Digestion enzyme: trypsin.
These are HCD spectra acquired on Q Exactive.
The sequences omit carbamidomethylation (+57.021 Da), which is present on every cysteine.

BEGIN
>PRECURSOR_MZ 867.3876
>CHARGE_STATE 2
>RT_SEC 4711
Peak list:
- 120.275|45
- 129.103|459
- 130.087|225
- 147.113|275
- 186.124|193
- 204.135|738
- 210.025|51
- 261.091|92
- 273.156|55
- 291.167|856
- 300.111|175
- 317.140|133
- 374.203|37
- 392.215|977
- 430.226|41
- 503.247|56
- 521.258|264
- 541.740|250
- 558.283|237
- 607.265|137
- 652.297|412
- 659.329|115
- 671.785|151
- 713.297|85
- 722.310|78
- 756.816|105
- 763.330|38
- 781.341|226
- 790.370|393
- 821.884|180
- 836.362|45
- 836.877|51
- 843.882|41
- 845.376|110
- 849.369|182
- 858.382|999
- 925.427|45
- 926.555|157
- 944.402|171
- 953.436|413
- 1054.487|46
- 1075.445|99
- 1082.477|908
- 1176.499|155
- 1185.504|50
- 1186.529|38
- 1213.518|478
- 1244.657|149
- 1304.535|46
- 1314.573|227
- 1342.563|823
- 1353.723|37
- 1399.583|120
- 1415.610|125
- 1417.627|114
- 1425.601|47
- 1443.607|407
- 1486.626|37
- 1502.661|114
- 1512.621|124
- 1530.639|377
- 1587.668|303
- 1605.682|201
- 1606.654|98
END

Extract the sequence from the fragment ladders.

Taking the precursor at m/z 867.3876 with its charge of 2+, we get a neutral mass of 1732.761 Da.

In the y series, reading runs from the C-terminus and begins at water plus a proton (19.018):
y1 147.113: +128.095 = K
y2 204.135: +57.022 = G
y3 291.167: +87.032 = S
y4 392.215: +101.048 = T
y5 521.258: +129.043 = E
y6 652.297: +131.039 = M
y7 781.341: +129.044 = E
y8 944.402: +163.061 = Y
y9 1075.445: +131.043 = M
y10 1176.499: +101.054 = T
y12 1417.627: +241.128 = a gap that may be L/I + Q (this step gives no order)
From the last y ion to the intact peptide (MH+): 316.14 = a gap that may be C(+57.02) + R (this step gives no order)

b series, N-terminal end first, starting from the mass of a proton (1.007):
b2 317.140: +316.133 = a gap that may be C(+57.02) + R (this step gives no order)
b3 430.226: +113.086 = L/I
b4 558.283: +128.057 = Q
b5 659.329: +101.046 = T
b6 790.370: +131.041 = M
b7 953.436: +163.066 = Y
b8 1082.477: +129.041 = E
b9 1213.518: +131.041 = M
b10 1342.563: +129.045 = E
b11 1443.607: +101.044 = T
b12 1530.639: +87.032 = S
b13 1587.668: +57.029 = G
From the last b ion to the whole peptide (MH+, less water): 128.09 = K

Reading, N- to C-terminus: <gap 316.133>LQTMYEMETSGK (unresolved stretches are given as masses). L = Leu or Ile.

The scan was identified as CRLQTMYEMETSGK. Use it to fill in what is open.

C[+57.0215]R accounts for the 316.133 gap (calc. 316.132).
Whole peptide: calculated 1732.758 Da, measured 1732.761.

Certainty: 99%
Fragment assignments: 858.382 precursor-H2O++, 392.215 y4, 1082.477 b8, 291.167 y3, 1342.563 b10, 204.135 y2, 1213.518 b9, 129.103 y1-H2O, 953.436 b7, 652.297 y6, 1443.607 b11, 790.370 b6, 1530.639 b12, 1587.668 b13, 147.113 y1, 521.258 y5, 541.740 b8++, 558.283 b4, 1314.573 a10, 781.341 y7, 130.087 y1-NH3, 186.124 y2-H2O, 300.111 b2-NH3, 944.402 y8, 1176.499 y10, 671.785 b10++, 607.265 b9++, 317.140 b2, 1415.610 a11, 1512.621 b12-H2O, 659.329 b5, 1417.627 y12, 756.816 b12-H2O++, 1075.445 y9, 261.091 int EM, 713.297 b11-H2O++, 722.310 b11++, 503.247 y5-H2O, 273.156 y3-H2O, 1425.601 b11-H2O, 1054.487 a8, 430.226 b3, 763.330 y7-H2O, 374.203 y4-H2O